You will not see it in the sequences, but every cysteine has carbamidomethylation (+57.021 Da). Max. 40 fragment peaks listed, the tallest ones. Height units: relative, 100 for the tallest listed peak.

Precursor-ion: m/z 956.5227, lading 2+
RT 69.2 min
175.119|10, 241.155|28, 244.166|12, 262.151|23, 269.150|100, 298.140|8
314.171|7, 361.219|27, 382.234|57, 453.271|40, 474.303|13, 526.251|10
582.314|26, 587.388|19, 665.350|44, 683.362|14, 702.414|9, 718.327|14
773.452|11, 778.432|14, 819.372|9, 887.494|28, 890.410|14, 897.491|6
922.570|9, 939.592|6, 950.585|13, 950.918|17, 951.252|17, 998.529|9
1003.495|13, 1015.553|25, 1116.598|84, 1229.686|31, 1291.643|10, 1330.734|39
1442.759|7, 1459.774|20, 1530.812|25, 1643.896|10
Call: [Delta:H(2)C(2)]-LEIAETLTQNADLIVSR, probability 0.90
Calculated mass: 1911.0313 Da; Share of listed intensity explained: 83%; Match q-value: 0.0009; Protein match: Phycobiliprotein ApcE (apcE, Q55544); Species: Synechocystis sp.; Residues the ladder does not order: L1-E2
Annotated peaks: y1 175.119, a2 241.155, y2 262.151, b2 269.150, internal EIA 314.171, y3 361.219, b3 382.234, b4 453.271, y4 474.303, b5 582.314, y5 587.388, b6-H2O 665.350, b6 683.362, y6 702.414, y7 773.452, b7-H2O 778.432, y8 887.494, b8 897.491, y9-NH3 998.529, y9 1015.553, y10 1116.598, y11 1229.686, y12 1330.734, y13-NH3 1442.759, y13 1459.774, y14 1530.812, y15 1643.896

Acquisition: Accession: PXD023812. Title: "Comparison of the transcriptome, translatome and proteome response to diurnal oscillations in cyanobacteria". Organism: Synechocystis sp. PCC 6803 substr. GT-I. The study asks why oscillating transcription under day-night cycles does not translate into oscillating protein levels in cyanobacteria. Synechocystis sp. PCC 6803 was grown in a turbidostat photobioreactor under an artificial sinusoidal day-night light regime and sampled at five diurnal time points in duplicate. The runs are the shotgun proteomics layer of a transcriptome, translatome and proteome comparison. Conditions of this sample: strain: PCC 6803 substrain GT-I; material: cells; medium: BG-11; setting: turbidostat photobioreactor, artificial day-night light regime, 7% CO2. enzyme=trypsin. Fragmentation was carried out by HCD, with Q Exactive HF as the instrument.